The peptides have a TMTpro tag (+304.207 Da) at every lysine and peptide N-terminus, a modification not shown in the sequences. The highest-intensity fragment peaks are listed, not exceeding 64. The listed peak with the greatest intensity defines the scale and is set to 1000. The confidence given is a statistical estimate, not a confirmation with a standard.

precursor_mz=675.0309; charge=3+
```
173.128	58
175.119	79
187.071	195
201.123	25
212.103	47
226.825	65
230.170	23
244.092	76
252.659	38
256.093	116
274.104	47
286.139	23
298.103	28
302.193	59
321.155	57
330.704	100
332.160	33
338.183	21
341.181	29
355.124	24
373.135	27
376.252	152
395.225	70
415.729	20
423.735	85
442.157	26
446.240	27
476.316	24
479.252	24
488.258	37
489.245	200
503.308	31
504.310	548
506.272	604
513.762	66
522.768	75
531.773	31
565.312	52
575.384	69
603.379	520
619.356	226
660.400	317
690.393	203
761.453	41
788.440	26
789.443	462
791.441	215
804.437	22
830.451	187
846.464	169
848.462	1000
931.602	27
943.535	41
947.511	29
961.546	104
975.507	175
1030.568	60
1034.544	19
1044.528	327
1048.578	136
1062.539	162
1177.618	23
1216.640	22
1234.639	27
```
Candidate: AQVGEGESIGTAIPAYR
Confidence in the match: 99%
PTMs: only the fixed ones | Elemental formula: C82[13C]7H144N22[15N]2O29 | Error: +0.1 ppm | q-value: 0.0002 | Protein: NADH-quinone oxidoreductase subunit C/D (nuoC, Q6MIR5) | Residues: 88-104 | Observed mass: 2022.071 Da | Order not shown by the fragments: P14-A15
Assignments:
848.462: y8+
506.272: y4+
504.310: b2+
603.379: b3+
789.443: b5+
1044.528: b8-H2O+
660.400: b4+
619.356: y5+
791.441: y7+
690.393: y6+
489.245: y4-NH3+
187.071: internal GE
830.451: y8-H2O+
975.507: b7+
846.464: b6+
1062.539: b8+
376.252: b1+
1048.578: y10+
256.093: internal GES-H2O
961.546: y9+
175.119: y1+
244.092: internal GEG
575.384: a3+
1030.568: y10-H2O+
173.128: internal SI-CO
321.155: y2-NH3+
274.104: internal GES
761.453: a5+
943.535: y9-H2O+
488.258: y4-H2O+
332.160: internal PAY
947.511: a7+
1234.639: y12+
373.135: internal GEGE
201.123: internal SI
476.316: a2+
286.139: internal VGE
1177.618: y11+
1216.640: y12-H2O+
338.183: y2+
415.729: y8-H2O++
1034.544: a8+

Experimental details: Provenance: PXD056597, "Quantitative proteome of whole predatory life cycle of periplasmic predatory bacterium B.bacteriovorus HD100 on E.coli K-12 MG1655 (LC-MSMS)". The origin of the sample is Bdellovibrio bacteriovorus HD100. Recorded for this sample: strain: HD100 and K-12 MG1655; material: cell pellet; genotype: wild type; medium: Ca/HEPES buffer. The sample was digested using trypsin. Spectra were acquired on Orbitrap Fusion Lumos.